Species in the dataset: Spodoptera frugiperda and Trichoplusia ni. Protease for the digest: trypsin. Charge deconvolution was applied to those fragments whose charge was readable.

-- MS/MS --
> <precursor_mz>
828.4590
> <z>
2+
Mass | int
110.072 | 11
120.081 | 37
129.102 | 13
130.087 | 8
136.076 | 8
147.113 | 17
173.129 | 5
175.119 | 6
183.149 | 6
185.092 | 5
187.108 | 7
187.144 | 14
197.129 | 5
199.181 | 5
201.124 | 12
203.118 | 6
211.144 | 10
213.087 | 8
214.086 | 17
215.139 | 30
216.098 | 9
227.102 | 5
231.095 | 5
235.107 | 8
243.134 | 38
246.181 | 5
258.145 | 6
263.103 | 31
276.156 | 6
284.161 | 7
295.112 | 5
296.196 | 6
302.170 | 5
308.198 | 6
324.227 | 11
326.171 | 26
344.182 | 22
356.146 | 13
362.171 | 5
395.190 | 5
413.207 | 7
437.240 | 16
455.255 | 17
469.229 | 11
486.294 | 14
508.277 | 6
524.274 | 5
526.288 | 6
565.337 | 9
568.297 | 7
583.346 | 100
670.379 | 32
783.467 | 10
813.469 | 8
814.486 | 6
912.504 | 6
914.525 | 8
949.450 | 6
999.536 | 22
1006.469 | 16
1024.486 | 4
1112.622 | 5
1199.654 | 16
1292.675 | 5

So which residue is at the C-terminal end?
The residue is lysine (K).

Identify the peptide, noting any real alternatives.
IETLSLSEISPPLEK [99%]

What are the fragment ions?
129.102: y1-H2O | 130.087: y1-NH3 | 147.113: y1 | 173.129: int LS-CO | 183.149: int PL-CO | 185.092: int SP | 201.124: int LS | 211.144: int PL | 215.139: a2 | 243.134: b2 | 258.145: y2-H2O | 276.156: y2 | 284.161: int TLS-H2O | 302.170: int TLS | 308.198: int PPL | 326.171: b3-H2O | 344.182: b3 | 437.240: int PPLE | 486.294: y4 | 526.288: b5-H2O | 565.337: y5-H2O | 583.346: y5 | 670.379: y6 | 783.467: y7 | 912.504: y8 | 999.536: y9 | 1112.622: y10 | 1199.654: y11

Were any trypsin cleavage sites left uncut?
None were missed.

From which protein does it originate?
F-actin monooxygenase (LOC118265761, A0A9R0CZD5, Spodoptera frugiperda), residues 1972 to 1986 (other genes whose proteins hold it: 1).

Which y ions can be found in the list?
y1, y2, y4, y5, y6, y7, y8, y9, y10 and y11.